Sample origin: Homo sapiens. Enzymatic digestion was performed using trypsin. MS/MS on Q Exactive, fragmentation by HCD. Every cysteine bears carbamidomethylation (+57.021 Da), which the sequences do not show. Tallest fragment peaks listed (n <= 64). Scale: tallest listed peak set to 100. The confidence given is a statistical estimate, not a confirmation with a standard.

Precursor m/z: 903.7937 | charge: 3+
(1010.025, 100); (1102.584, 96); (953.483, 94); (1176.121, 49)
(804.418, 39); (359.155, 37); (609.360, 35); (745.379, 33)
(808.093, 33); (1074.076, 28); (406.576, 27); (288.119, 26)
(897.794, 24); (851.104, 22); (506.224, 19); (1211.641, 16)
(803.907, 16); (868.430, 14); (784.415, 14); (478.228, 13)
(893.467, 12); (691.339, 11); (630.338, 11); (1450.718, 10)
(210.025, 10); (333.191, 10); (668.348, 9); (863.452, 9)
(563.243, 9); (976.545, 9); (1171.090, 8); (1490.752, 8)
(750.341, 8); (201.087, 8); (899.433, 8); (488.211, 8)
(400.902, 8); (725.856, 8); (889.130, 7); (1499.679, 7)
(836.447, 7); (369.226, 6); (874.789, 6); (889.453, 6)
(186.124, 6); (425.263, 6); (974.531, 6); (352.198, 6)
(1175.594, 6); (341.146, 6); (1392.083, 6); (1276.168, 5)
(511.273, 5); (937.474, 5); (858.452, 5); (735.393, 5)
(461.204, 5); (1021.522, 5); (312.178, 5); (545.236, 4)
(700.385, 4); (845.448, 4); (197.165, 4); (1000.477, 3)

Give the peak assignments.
{"y3+": 369.226, "y6+": 668.348, "y8+": 836.447, "y9+": 893.467, "y15+": 1450.718, "y15++": 725.856, "y16++": 803.907, "y17++": 868.430, "y19++": 953.483, "y20++": 1010.025, "y21++": 1074.076, "y22++": 1102.584, "y23++": 1176.121, "y24++": 1211.641, "y24+++": 808.093, "y25++": 1276.168, "y25+++": 851.104, "y26+++": 874.789, "b3+": 288.119, "b4+": 359.155, "b5+": 506.224, "b6+": 563.243, "b7+": 691.339, "b8+": 804.418, "b10+": 974.531, "b12++": 630.338, "b17++": 858.452, "b19++": 937.474, "b21++": 1021.522, "b24++": 1171.090, "y3-NH3+": 352.198, "b4-H2O+": 341.146, "b5-H2O+": 488.211, "b6-H2O+": 545.236, "a5+": 478.228, "parent-H2O+++": 897.794, "internal-GK": 186.124, "internal-AE": 201.087, "internal-FGK": 333.191}

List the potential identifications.
SAEAFGKIVAERPGTNSTGPAPMAPPR, 99%